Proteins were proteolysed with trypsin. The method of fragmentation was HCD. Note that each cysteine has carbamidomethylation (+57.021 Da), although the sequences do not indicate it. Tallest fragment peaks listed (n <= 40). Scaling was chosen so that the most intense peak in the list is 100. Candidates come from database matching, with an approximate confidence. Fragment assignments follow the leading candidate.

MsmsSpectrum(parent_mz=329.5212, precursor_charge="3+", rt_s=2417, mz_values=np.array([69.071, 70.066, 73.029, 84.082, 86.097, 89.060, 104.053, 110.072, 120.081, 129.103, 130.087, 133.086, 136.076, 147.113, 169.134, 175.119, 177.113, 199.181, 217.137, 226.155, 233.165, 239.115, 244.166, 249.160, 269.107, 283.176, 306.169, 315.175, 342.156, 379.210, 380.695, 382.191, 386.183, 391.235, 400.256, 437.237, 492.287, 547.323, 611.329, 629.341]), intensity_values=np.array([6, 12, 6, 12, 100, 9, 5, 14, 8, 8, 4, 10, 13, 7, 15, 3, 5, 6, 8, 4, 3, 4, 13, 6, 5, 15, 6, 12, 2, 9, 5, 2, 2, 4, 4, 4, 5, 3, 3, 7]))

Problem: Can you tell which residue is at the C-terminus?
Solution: K (lysine).

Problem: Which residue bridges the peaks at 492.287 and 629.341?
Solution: That is a gap of 137.054, so it matches histidine (H) (residue mass 137.059).

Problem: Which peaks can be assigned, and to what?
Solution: 70.066: Imm-P, 84.082: Imm-K-NH3, 86.097: Imm-L/I, 104.053: Imm-M, 110.072: Imm-H, 120.081: Imm-F, 129.103: y(1)-H2O, 130.087: y(1)-NH3, 147.113: y(1), 199.181: a(2), 226.155: y(2)-H2O, 239.115: int(HT), 244.166: y(2), 269.107: int(MH), 306.169: y(5)-H2O 2+, 315.175: y(5) 2+, 380.695: y(6) 2+, 382.191: int(LMH), 386.183: int(HTF), 391.235: y(3), 437.237: y(7) 2+, 492.287: y(4), 611.329: y(5)-H2O, 629.341: y(5)

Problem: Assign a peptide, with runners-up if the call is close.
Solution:
1. ILMHTFPK (confidence 0.99)

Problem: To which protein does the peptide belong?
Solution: Nucleolar complex protein 3 homolog (NOC3L, Q8WTT2), residues 651 to 658.